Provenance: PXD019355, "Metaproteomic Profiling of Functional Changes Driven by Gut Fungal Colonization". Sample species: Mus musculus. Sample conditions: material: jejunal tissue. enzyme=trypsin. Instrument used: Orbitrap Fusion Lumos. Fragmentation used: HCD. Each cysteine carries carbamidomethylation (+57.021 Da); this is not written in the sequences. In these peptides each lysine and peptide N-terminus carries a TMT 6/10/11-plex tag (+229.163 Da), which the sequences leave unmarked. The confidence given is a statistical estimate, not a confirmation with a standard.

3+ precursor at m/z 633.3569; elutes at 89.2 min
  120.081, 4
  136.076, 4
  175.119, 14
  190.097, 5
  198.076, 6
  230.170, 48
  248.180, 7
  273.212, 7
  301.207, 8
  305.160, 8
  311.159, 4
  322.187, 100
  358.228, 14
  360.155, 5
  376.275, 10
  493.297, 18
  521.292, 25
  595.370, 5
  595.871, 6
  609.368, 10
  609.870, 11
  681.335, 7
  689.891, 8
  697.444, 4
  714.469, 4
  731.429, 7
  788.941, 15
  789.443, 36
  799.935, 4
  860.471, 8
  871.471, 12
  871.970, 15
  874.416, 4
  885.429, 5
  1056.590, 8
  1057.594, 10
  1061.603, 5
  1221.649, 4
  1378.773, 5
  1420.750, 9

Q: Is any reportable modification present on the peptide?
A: No modifications to list.

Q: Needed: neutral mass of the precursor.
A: Using (m/z − 1.00728) × 3, the mass is 1897.049 Da.

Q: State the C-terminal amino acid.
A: R, that is, arginine.

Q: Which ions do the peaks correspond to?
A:
120.081 → imm(F)
136.076 → imm(Y)
175.119 → y1
230.170 → tag ion
273.212 → a1
301.207 → b1
305.160 → y2-NH3
322.187 → y2
358.228 → b2
360.155 → internal PFD
493.297 → a3
521.292 → b3
609.368 → b7++
609.870 → b7++ iso1
681.335 → y5
697.444 → internal PLEK
731.429 → b5
788.941 → b10++
860.471 → b6

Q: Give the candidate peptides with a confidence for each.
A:
1) AGYPLEKPFDFR | 99%

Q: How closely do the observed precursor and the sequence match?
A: The mass error is -0.8 ppm, as the calculated m/z is 633.3574.

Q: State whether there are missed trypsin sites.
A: None present.